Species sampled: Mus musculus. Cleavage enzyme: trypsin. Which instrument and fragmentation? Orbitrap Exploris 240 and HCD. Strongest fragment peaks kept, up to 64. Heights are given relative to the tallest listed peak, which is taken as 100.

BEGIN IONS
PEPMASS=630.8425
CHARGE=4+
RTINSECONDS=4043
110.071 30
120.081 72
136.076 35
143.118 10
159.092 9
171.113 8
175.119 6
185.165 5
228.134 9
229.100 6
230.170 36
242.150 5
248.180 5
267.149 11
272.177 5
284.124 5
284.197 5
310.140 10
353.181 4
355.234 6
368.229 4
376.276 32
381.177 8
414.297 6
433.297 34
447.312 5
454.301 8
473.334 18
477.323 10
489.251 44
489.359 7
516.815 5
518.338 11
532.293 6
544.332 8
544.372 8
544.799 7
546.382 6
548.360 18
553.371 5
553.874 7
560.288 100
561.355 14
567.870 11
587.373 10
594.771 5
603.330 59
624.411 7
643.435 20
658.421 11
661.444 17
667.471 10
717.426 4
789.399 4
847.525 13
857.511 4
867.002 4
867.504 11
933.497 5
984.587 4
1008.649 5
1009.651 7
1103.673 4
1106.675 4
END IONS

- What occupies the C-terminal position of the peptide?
  Lysine, K.

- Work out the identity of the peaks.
  y1 = 376.276, y2 = 477.323, y3 = 548.360, y4 = 661.444, y5 = 847.525, y6 = 984.587, y11^2 = 789.399, b2 = 171.113, b3 = 228.134, b5 = 454.301, b6 = 553.371, y4-H2O = 643.435, a2 = 143.118, internal AGL = 242.150, internal GLL = 284.197, internal AGLL = 355.234, imm(H) = 110.071, imm(Y) = 136.076, imm(W) = 159.092, intact tag = 230.170

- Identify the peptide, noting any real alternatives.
  VAGLLVLNYSNDYNHWLATK[TMT6plex]
Match confidence: very strong

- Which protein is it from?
  Carbamoyl-phosphate synthase [ammonia], mitochondrial (Cps1, Q8C196), residues 128 to 147.

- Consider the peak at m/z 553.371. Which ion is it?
  The peak at m/z 553.371 is b6: the first 6 residues (VAGLLV), charge 1+.